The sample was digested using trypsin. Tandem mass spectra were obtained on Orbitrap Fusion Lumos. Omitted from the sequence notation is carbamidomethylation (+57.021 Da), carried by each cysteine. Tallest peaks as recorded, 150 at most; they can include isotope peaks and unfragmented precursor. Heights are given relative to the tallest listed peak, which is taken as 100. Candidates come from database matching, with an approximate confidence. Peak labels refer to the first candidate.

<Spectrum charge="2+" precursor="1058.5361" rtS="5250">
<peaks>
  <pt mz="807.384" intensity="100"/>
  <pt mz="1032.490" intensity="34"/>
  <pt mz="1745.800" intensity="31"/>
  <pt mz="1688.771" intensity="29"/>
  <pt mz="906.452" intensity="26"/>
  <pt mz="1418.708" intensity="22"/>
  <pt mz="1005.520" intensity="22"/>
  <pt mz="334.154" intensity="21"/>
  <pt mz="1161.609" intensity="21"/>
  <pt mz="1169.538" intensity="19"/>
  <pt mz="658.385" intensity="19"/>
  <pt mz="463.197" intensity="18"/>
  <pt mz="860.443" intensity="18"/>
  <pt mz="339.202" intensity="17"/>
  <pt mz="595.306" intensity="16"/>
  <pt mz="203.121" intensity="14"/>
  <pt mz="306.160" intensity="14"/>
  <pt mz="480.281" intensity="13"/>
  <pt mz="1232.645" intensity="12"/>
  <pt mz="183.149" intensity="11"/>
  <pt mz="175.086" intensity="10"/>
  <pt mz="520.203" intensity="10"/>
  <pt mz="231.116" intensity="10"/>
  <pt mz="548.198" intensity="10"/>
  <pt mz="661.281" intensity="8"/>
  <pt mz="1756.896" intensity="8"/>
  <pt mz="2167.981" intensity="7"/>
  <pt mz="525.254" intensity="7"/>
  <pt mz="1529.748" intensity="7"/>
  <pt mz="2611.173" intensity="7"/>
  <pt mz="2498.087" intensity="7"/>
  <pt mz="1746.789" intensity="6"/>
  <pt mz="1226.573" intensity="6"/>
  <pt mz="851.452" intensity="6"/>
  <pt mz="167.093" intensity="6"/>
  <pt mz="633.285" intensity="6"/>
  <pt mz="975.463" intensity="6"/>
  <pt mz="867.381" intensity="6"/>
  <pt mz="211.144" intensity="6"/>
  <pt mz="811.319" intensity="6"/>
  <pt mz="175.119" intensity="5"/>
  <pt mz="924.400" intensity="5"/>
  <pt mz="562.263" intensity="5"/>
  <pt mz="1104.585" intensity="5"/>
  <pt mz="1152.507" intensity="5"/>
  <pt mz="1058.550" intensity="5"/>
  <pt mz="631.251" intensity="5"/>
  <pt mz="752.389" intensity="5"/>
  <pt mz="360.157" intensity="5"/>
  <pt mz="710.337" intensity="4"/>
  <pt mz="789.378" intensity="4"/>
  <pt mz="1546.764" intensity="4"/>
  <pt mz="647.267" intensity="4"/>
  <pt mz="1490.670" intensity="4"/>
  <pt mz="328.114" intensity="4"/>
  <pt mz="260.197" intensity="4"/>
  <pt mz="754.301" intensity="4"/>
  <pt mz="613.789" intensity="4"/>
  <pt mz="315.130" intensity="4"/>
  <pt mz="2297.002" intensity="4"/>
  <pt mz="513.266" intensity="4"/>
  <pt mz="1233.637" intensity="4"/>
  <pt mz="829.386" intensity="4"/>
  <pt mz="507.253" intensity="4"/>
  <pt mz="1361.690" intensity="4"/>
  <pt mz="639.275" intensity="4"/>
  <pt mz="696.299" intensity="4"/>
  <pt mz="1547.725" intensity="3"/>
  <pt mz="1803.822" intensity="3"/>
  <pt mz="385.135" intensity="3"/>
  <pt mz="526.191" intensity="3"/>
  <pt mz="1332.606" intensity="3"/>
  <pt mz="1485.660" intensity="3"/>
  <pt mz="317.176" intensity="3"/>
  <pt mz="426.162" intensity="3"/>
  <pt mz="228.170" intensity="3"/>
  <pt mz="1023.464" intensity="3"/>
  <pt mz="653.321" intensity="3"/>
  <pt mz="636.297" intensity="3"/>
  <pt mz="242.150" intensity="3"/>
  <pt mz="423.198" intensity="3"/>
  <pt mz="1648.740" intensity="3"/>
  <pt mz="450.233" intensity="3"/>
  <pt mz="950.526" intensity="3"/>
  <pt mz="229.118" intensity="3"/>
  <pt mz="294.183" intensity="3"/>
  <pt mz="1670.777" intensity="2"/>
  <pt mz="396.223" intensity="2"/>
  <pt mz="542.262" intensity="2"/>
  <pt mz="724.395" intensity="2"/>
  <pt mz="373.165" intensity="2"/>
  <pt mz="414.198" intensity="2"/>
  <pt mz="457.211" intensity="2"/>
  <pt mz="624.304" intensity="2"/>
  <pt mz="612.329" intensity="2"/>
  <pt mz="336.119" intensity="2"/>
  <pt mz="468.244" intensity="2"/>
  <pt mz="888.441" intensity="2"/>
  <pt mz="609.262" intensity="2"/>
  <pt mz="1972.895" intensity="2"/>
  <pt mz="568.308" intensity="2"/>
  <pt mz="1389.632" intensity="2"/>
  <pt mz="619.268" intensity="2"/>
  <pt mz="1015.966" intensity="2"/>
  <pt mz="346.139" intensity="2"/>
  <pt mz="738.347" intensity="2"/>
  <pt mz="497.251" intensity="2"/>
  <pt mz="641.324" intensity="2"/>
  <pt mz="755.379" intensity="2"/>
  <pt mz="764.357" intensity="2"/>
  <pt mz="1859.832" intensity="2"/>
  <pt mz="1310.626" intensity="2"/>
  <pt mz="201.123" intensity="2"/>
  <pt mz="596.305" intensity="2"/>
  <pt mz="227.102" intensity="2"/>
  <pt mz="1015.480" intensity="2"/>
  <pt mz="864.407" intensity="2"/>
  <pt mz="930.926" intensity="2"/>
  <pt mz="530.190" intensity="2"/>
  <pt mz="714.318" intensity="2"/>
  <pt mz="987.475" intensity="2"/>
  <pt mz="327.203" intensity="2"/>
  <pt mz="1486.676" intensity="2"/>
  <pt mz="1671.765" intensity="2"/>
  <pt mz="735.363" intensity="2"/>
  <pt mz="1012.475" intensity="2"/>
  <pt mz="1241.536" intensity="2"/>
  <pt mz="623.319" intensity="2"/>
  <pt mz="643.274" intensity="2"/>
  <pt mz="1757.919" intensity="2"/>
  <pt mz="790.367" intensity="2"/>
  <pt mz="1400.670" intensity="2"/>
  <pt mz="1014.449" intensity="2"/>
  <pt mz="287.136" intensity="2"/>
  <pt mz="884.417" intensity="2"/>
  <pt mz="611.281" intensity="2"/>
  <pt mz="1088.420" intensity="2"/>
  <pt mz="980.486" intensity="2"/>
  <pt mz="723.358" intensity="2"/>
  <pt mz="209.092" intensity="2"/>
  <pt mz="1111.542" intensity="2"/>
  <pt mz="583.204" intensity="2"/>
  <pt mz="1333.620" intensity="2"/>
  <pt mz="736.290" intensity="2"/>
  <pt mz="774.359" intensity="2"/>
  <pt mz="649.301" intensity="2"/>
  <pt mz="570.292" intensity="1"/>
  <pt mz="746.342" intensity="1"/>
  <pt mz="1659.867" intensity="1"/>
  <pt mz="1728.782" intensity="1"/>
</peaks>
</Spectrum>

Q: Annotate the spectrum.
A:
260.197  y2
480.281  y4
595.306  y5
710.337  y6
807.384  y7
906.452  y8
1005.520  y9
1104.585  y10
1161.609  y11
1232.645  y12
1361.690  y13
1418.708  y14
1546.764  y15
1756.896  y17
231.116  b2
360.157  b3
457.211  b4
570.292  b5
755.379  b7
884.417  b8
1012.475  b10
1111.542  b11
789.378  y7-H2O
888.441  y8-H2O
1529.748  y15-NH3
738.347  b7-NH3
867.381  b8-NH3
203.121  a2
315.130  int QGE
327.203  int AGVV
328.114  int PDD
336.119  int DGY
339.202  int PIQ
385.135  int PDDG
396.223  int PIQG
468.244  int EPIQ
548.198  int PDDGY
596.305  int PIQGEA
661.281  int PDDGYL

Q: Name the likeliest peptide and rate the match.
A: MVEPIQGEAGVVVPDDGYLK
Reliability: very high

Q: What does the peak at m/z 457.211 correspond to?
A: m/z: 457.211 | Ion: b4 | Description: the first 4 residues (MVEP), charge 1+

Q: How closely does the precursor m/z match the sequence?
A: A theoretical m/z of 1058.5352 puts the error at +0.9 ppm.

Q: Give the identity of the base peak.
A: Peak at m/z 807.384, assigned y7: the last 7 residues (PDDGYLK), charge 1+.

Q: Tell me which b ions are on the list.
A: b2, b3, b4, b5, b7, b8, b10 and b11.